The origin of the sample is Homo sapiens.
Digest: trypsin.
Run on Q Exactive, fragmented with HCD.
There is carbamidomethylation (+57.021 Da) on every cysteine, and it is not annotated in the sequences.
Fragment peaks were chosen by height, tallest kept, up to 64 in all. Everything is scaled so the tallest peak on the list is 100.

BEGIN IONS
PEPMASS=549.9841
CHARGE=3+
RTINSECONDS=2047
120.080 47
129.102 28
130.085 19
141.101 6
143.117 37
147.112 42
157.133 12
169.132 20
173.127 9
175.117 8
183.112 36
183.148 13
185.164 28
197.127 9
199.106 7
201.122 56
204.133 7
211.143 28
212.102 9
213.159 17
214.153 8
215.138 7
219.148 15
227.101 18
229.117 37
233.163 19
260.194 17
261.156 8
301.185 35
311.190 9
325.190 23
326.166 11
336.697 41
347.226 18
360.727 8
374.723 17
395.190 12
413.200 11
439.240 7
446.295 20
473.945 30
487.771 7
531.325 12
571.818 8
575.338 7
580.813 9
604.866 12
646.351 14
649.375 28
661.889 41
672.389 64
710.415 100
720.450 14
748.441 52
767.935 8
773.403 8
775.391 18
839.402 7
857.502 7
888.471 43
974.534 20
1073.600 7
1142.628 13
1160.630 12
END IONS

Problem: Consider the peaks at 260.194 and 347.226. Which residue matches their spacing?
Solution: The gap comes to 87.032. The residue that fits is serine (S), residue mass 87.032.

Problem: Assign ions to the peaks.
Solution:
y1	147.112
y2	260.194
y3	347.226
y4	446.295
y5	575.338
y6	672.389
y6(2+)	336.697
y11(2+)	604.866
y12(2+)	661.889
y13(2+)	710.415
y13(3+)	473.945
y14(2+)	767.935
b2	229.117
b3	326.166
b8(2+)	439.240
b10	1073.600
y1-H2O	129.102
y1-NH3	130.085
y4-NH3(2+)	215.138
a2	201.122
int PEVS	413.200
int PNARPL	649.375

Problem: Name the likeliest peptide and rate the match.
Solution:
- LDPNARPLVPEVSIK	0.99